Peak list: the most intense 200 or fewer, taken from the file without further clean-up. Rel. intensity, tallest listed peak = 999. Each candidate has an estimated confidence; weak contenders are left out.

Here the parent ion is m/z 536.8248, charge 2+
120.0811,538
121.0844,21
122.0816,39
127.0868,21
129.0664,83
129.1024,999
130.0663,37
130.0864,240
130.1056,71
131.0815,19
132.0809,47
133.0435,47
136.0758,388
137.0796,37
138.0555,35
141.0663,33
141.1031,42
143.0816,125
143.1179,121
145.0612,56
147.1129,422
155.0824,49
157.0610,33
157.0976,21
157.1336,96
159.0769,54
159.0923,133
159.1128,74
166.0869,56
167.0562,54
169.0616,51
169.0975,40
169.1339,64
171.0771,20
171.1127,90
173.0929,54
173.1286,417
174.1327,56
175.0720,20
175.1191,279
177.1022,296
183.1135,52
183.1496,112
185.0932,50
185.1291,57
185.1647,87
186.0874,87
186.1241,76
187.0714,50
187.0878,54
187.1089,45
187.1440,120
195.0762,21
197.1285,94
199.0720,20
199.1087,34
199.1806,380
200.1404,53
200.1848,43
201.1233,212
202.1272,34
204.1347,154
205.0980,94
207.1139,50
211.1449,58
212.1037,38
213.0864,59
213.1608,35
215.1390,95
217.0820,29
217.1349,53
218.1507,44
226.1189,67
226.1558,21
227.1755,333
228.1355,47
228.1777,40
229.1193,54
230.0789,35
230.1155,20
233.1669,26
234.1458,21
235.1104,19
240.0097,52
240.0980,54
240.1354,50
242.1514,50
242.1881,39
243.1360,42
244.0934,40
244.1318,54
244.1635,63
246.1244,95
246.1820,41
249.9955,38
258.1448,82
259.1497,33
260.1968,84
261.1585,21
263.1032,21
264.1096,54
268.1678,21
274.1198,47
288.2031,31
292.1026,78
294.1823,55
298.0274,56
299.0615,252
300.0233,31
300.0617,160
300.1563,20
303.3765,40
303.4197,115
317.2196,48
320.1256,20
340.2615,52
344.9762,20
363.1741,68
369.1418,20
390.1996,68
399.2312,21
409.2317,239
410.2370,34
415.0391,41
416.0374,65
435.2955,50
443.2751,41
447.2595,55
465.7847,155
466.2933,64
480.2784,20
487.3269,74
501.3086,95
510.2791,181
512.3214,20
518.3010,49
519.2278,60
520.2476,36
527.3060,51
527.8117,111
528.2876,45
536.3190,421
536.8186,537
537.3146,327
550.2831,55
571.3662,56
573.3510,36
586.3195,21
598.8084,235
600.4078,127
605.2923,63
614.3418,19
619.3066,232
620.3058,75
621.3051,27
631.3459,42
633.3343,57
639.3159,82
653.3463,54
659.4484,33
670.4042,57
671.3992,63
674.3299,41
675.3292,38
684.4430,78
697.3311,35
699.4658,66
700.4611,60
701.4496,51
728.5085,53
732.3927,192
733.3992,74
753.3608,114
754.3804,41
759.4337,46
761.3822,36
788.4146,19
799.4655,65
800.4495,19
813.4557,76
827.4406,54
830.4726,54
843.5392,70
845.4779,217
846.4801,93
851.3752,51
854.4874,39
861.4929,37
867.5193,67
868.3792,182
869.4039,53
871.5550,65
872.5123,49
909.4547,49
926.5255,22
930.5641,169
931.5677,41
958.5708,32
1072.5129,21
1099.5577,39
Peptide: AASDKLGLGIK
Reliability: very high
PTMs: none
Precursor mass error: +5.8 ppm
Intensity explained: 22%
Measured neutral mass: 1071.635 Da
Stretches of unproven order: G7-L8
Peak annotations: y1-H2O at 129.1024 | y1-NH3 at 130.0864 | y1-H2O M+1 at 130.1056 | b2 at 143.0816 | y1 at 147.1129 | b3-H2O at 212.1037 | b3 at 230.1155 | y2-H2O at 242.1881 | y5++ at 244.1635 | y2 at 260.1968 | y3 at 317.2196 | y9++ at 465.7847 | y5 at 487.3269 | y10++ at 501.3086 | precursor-H2O++ at 527.8117 | precursor++ at 536.8186 | b6 at 586.3195 | y6 at 600.4078 | y7 at 728.5085 | b9 at 813.4557 | y8 at 843.5392 | b10 at 926.5255 | y9 at 930.5641 | y9 M+1 at 931.5677

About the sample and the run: Protease for the digest: trypsin. Fragmentation technique: HCD.